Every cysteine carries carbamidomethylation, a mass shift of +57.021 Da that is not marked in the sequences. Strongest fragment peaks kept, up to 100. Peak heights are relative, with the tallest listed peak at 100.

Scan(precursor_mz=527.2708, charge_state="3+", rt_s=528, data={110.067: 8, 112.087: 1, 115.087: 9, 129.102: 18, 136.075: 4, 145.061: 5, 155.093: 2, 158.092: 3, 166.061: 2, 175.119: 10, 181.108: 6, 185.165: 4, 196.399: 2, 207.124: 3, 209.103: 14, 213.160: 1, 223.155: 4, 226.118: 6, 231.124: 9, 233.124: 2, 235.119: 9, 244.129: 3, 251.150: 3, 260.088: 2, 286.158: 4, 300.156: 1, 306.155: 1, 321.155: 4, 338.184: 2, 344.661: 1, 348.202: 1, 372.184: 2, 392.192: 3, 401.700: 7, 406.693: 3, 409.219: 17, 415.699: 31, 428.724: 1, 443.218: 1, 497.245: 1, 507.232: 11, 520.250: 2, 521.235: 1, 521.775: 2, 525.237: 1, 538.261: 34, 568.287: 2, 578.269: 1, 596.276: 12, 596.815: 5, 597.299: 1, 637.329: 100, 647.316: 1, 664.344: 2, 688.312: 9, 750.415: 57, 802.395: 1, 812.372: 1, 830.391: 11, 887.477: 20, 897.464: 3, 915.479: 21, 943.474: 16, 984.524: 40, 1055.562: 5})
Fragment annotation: 112.09 (R-NH3 immonium), 136.08 (Y immonium), 145.06 (b2), 158.09 (y1-NH3), 175.12 (y1), 181.11 (internal HA-CO), 185.17 (internal IV-CO), 207.12 (internal PH-CO), 209.10 (internal HA), 213.16 (internal IV), 223.16 (internal HI-CO), 235.12 (internal PH), 244.13 (internal DK), 251.15 (internal HI), 260.09 (b3), 300.16 (internal VEA), 306.16 (internal HAP), 321.16 (y2-NH3), 338.18 (y2), 348.20 (internal PHI), 392.19 (y3-NH3), 406.69 (b8-H2O++), 409.22 (y3), 415.70 (b8++), 497.25 (a5), 507.23 (b5-H2O), 520.25 (y4-H2O), 521.24 (y4-NH3), 521.78 (b10++), 525.24 (b5), 538.26 (y4), 568.29 (a6), 578.27 (b6-H2O), 596.28 (b6), 596.82 (y10++), 637.33 (y5), 750.42 (y6), 802.40 (a8), 812.37 (b8-H2O), 830.39 (b8), 887.48 (y7), 915.48 (a9), 943.47 (b9), 984.52 (y8), 1055.56 (y9)
Candidate: SGDKHAPHIVEAYR
How sure: 99%
Error: +0.2 ppm
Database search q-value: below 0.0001
Protein: Nucleoporin-interacting protein NIC96 (SMACR_02409, A0A8S8ZKL7)
Position in protein: 483-496

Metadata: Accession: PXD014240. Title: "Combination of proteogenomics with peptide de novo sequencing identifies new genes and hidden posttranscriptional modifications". Sample source (organism): Sordaria macrospora. Cleavage enzyme: trypsin.